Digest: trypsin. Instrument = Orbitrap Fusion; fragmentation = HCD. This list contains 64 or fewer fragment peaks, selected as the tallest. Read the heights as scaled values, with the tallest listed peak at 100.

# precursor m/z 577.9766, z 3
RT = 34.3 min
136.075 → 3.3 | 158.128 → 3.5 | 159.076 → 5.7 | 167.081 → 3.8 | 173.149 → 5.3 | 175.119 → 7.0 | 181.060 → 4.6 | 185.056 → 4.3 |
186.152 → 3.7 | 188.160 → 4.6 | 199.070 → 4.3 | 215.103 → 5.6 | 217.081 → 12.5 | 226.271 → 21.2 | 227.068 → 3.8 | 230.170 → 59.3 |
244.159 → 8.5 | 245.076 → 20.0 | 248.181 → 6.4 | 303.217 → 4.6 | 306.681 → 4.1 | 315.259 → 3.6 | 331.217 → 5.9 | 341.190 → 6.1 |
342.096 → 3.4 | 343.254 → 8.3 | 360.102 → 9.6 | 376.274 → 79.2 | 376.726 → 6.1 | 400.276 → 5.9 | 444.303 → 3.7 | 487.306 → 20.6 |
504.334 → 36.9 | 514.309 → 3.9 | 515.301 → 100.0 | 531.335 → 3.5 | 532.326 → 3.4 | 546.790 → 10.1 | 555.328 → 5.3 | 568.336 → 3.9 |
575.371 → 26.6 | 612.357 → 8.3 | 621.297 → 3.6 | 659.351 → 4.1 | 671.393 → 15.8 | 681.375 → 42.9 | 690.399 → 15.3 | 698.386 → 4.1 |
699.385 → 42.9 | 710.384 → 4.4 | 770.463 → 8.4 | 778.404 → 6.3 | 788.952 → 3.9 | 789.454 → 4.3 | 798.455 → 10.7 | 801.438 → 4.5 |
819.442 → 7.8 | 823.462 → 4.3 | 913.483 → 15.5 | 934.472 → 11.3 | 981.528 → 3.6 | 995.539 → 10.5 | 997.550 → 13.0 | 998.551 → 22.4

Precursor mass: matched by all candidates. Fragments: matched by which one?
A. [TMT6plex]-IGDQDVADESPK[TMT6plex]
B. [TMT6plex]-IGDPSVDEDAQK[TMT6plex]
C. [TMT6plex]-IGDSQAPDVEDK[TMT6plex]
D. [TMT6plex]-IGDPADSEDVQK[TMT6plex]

Answer: B

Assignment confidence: almost certain, 99%
Marked peaks:
- int(VD), 215.103
- int(DE-CO), 217.081
- int(DE-H2O), 227.068
- intact tag, 230.170
- y2-NH3²⁺, 244.159
- int(DE), 245.076
- a1, 315.259
- int(DED-H2O), 342.096
- b1, 343.254
- int(DED), 360.102
- y1, 376.274
- b2, 400.276
- a3, 487.306
- y2, 504.334
- b3, 515.301
- y3, 575.371
- b4, 612.357
- a5, 671.393
- b5-H2O, 681.375
- y4, 690.399
- b5, 699.385
- a6, 770.463
- b6, 798.455
- y5-H2O, 801.438
- y5, 819.442
- b7, 913.483
- y6, 934.472